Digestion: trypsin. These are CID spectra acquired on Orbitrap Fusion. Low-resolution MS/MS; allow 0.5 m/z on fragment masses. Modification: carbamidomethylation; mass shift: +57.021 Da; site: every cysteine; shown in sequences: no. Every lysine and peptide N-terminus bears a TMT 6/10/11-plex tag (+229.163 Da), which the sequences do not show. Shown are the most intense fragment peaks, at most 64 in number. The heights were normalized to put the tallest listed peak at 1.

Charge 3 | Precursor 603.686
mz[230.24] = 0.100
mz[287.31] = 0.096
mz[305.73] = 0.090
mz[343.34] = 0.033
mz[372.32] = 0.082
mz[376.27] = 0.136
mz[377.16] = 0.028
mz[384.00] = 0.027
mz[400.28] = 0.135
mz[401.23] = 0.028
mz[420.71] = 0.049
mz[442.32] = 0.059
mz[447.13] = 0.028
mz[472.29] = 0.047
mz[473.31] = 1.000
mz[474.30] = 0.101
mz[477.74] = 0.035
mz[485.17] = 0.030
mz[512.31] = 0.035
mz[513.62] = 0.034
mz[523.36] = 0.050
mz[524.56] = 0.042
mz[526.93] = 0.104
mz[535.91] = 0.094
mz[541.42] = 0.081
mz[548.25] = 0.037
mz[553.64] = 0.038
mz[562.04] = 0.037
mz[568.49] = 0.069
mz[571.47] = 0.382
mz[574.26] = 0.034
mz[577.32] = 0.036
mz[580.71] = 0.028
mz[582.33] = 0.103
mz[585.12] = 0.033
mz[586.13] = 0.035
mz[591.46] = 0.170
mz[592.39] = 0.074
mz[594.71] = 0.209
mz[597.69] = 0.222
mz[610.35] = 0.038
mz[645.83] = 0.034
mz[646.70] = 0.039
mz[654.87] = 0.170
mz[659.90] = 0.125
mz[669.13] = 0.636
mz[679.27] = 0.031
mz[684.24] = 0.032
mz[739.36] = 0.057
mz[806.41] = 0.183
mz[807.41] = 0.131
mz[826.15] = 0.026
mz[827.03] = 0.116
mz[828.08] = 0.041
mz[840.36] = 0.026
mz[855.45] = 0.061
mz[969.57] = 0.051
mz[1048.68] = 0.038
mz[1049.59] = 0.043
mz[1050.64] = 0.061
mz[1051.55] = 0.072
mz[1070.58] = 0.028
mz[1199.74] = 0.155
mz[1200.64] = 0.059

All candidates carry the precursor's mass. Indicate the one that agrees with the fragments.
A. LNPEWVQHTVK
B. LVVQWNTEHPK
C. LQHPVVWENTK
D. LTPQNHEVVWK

LVVQWNTEHPK (B). Matched b and y ions per candidate: 2 for A, 17 for B, 4 for C and 7 for D.

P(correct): 0.99
Fragment assignments: 376.27 y1; 473.31 y2; 610.35 y3; 305.73 y3++; 739.36 y4; 420.71 y5++; 477.74 y6++; 343.34 b1; 442.32 b2; 541.42 b3; 855.45 b5; 969.57 b6; 1070.58 b7; 535.91 b7++; 1199.74 b8; 669.13 b9++; 523.36 b3-H2O; 526.93 b7-H2O++; 591.46 b8-H2O++; 659.90 b9-H2O++; 597.69 p-H2O+++; 377.16 y1 13C; 474.30 y2 13C; 1200.64 b8 13C